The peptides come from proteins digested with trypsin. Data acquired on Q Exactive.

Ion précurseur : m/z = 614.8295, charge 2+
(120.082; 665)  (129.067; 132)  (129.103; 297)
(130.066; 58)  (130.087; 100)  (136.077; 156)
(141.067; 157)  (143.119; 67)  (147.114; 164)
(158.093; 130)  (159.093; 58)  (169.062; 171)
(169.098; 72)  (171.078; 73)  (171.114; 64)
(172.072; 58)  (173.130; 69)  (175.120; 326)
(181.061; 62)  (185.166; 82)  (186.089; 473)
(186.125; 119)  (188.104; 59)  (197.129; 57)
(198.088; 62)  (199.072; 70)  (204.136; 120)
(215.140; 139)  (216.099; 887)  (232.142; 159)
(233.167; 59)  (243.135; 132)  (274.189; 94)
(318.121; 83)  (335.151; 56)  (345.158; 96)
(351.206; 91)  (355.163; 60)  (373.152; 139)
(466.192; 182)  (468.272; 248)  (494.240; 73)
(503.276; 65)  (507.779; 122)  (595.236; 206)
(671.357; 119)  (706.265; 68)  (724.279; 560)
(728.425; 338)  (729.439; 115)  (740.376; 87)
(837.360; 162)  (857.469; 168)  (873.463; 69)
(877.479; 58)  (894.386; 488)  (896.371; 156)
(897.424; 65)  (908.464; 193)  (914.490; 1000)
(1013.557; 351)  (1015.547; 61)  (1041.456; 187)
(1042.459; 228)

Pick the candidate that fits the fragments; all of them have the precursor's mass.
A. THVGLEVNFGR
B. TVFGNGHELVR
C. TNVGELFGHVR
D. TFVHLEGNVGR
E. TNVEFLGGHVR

Answer: C (TNVGELFGHVR). Matched b and y fragment ions: 2 for A, 2 for B, 8 for C, 2 for D and 6 for E.

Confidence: 99%
Annotation: 120.082 [immonium F] | 158.093 [y1-NH3+] | 175.120 [y1+] | 188.104 [a2+] | 198.088 [b2-H2O+] | 199.072 [b2-NH3+] | 216.099 [b2+] | 274.189 [y2+] | 355.163 [b4-NH3+] | 468.272 [y4+] | 728.425 [y6+] | 857.469 [y7+] | 914.490 [y8+] | 1013.557 [y9+]